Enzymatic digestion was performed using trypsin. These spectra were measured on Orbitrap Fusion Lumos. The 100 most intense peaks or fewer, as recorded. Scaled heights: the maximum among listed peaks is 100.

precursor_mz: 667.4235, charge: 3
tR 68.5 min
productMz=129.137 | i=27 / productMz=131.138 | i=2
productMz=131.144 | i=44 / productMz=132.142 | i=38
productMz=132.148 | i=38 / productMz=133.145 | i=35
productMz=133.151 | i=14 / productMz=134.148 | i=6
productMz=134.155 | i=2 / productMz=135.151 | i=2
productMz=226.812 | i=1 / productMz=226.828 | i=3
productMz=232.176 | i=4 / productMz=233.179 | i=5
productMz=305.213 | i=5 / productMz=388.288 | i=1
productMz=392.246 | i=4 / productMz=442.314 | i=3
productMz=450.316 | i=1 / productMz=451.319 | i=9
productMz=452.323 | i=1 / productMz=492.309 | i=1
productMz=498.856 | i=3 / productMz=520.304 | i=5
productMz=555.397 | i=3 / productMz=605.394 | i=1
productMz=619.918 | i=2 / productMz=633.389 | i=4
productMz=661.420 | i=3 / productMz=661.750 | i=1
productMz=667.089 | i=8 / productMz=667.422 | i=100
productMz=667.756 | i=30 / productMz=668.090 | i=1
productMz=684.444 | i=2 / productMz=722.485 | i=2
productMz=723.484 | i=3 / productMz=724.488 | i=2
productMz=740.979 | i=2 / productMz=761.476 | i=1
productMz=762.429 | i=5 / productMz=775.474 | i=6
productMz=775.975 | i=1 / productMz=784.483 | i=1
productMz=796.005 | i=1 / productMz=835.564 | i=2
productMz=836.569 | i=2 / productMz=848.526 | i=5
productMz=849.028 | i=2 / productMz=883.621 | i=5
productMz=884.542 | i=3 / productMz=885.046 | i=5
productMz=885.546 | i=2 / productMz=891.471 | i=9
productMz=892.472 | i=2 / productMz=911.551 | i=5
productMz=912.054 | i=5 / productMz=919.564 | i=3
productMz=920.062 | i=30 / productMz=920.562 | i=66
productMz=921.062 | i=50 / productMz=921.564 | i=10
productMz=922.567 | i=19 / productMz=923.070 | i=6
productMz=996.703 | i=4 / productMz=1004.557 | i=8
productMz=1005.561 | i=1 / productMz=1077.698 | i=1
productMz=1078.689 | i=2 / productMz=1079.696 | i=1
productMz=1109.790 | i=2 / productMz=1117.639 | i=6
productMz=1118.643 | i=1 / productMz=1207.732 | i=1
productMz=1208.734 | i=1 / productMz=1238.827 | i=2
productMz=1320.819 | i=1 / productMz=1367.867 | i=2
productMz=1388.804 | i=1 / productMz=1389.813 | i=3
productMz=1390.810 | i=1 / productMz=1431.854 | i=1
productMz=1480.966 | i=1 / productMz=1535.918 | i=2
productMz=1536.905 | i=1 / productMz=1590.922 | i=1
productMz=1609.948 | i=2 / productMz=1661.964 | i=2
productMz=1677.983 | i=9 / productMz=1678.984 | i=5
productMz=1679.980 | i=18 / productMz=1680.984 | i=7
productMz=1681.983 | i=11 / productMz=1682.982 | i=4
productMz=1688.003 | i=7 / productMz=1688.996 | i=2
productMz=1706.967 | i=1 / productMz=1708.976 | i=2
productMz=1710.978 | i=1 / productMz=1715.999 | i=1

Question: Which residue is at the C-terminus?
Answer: The residue is lysine (K).

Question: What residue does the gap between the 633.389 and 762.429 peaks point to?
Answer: It works out to 129.040, which fits glutamate (E) (residue mass 129.043).

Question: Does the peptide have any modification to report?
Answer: Yes - a TMTpro tag on the N-terminus, a TMTpro tag on K8 and a TMTpro tag on K9.

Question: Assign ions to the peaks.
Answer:
m/z 451.319: y1 +K[+304.2071]
m/z 883.621: y2 +K[+304.2071]
m/z 442.314: y2 2+
m/z 996.703: y3 +I
m/z 498.856: y3 2+
m/z 1109.790: y4 +I
m/z 555.397: y4 2+
m/z 1238.827: y5 +E
m/z 619.918: y5 2+
m/z 1367.867: y6 +E
m/z 684.444: y6 2+
m/z 1480.966: y7 +L
m/z 740.979: y7 2+
m/z 392.246: b1 +[+304.2071]-S
m/z 520.304: b2 +Q
m/z 633.389: b3 +L
m/z 762.429: b4 +E
m/z 891.471: b5 +E
m/z 1004.557: b6 +I
m/z 1117.639: b7 +I
m/z 775.474: b8 2+ +K[+304.2071]
m/z 796.005: y8-H2O 2+
m/z 492.309: a2
m/z 605.394: a3
m/z 661.420: prec-H2O 3+
m/z 667.422: prec 3+
m/z 305.213: cleaved tag
m/z 129.137: tag reporter
m/z 131.138: tag reporter
m/z 131.144: tag reporter
m/z 132.142: tag reporter
m/z 132.148: tag reporter
m/z 133.145: tag reporter
m/z 133.151: tag reporter
m/z 134.148: tag reporter
m/z 134.155: tag reporter
m/z 135.151: tag reporter
m/z 452.323: y1 M+1
m/z 661.750: prec-H2O 3+ M+1
m/z 667.756: prec 3+ M+1
m/z 668.090: prec 3+ M+2
m/z 775.975: b8 2+ M+1
m/z 892.472: b5 M+1
m/z 1005.561: b6 M+1
m/z 1118.643: b7 M+1

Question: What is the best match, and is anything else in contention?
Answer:
- [+304.2071]-SQLEEIIK[+304.2071]K[+304.2071] [99%]

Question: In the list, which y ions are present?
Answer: y1, y2, y3, y4, y5, y6 and y7.

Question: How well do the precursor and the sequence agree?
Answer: theoretical_mz=667.4239; error=-0.6 ppm.

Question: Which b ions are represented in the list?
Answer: b1, b2, b3, b4, b5, b6, b7 and b8.